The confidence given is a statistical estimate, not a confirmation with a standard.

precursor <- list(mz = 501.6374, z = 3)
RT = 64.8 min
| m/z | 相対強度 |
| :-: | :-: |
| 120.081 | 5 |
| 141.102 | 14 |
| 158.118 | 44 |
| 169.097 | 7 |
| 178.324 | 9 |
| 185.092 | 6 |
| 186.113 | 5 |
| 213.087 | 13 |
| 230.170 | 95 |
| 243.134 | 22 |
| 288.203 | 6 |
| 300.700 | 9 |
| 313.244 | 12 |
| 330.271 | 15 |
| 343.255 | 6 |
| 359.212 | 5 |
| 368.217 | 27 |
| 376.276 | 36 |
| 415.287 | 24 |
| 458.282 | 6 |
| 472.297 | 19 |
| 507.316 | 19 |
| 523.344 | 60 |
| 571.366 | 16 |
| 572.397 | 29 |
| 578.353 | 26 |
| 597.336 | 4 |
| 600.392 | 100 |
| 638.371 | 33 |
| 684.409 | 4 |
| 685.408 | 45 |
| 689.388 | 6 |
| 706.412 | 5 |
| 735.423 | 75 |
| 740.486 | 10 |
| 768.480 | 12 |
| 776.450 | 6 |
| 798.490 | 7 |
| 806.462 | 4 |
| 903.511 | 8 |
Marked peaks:
  120.081 imm. F
  141.102 internal PA-CO
  169.097 internal PA
  185.092 internal PD-CO
  213.087 internal PD
  230.170 cleaved tag
  300.700 b3^2
  343.255 b1
  359.212 y4-H2O^2
  368.217 y4^2
  376.276 y1
  523.344 y2
  572.397 a3
  600.392 b3
  638.371 y3
  735.423 y4
  740.486 a5
  768.480 b5
  806.462 y5
  903.511 y6
Possible identities: {"[+229.1629]-IGK[+72.0211]PAPDFK[+229.1629]": "40%"}

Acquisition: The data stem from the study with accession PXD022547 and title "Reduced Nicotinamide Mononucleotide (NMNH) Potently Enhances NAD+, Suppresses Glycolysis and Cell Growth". The sample derives from Homo sapiens. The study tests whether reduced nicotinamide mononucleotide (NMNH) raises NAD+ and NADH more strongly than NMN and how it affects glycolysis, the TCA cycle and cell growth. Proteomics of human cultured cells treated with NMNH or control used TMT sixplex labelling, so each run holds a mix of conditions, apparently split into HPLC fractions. Recorded for this sample: material: cultured cells. Protease: trypsin. Fragmentation by HCD; spectra measured on Orbitrap Fusion Lumos.